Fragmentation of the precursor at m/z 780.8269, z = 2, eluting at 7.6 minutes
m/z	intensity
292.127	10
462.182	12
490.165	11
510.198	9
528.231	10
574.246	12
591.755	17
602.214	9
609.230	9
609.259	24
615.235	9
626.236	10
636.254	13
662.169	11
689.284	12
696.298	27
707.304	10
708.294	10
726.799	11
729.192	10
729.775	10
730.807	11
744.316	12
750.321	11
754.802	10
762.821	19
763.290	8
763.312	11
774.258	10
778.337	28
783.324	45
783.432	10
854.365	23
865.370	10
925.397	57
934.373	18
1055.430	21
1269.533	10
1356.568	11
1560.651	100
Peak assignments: 292.127 -> b(2)+; 591.755 -> y(11)++; 609.259 -> y(5)+; 636.254 -> b(5)+; 689.284 -> b(6)-H2O+; 696.298 -> y(6)+; 707.304 -> b(6)+; 778.337 -> b(7)+; 783.324 -> y(7)+; 854.365 -> y(8)+; 865.370 -> b(8)+; 925.397 -> y(9)+; 934.373 -> b(9)-H2O+; 1269.533 -> y(12)+; 1356.568 -> y(13)+; 1560.651 -> precursor+
Best match: [Carbamidomethyl]-FSSQEAASSFGDDR
How sure: likely
Neutral mass: 1559.639 Da

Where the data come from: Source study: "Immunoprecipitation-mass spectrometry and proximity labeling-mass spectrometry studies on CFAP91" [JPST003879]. Organism of origin: Mus musculus. Recorded for this sample: method: nanoLC-MS/MS, timsTOF Pro. Peptides were generated by digestion with trypsin.